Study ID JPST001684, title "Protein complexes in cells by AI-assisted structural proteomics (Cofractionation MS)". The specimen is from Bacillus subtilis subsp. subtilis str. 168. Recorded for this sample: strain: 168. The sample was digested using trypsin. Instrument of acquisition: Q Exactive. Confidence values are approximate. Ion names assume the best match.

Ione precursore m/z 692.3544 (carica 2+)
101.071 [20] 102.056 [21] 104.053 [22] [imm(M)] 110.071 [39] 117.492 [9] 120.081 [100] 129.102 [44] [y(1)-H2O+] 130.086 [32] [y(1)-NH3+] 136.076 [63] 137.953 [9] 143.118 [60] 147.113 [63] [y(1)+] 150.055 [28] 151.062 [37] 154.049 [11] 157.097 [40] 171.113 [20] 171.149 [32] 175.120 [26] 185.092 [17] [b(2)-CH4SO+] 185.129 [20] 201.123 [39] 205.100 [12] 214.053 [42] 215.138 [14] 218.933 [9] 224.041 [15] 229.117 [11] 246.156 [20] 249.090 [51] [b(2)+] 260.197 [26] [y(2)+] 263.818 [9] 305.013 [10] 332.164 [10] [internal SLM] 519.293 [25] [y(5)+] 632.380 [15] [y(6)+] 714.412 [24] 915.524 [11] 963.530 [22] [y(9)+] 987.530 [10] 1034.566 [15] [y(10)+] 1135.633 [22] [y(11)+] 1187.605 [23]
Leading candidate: TM[+15.9949]TASLMLGAMLK (firm, 99%)
Formula: C58H106N14O18S3
Theoretical neutral mass: 1382.6972 Da
Explained intensity: 32%
Cleavages seen: 7 of 12
Species: Bacillus subtilis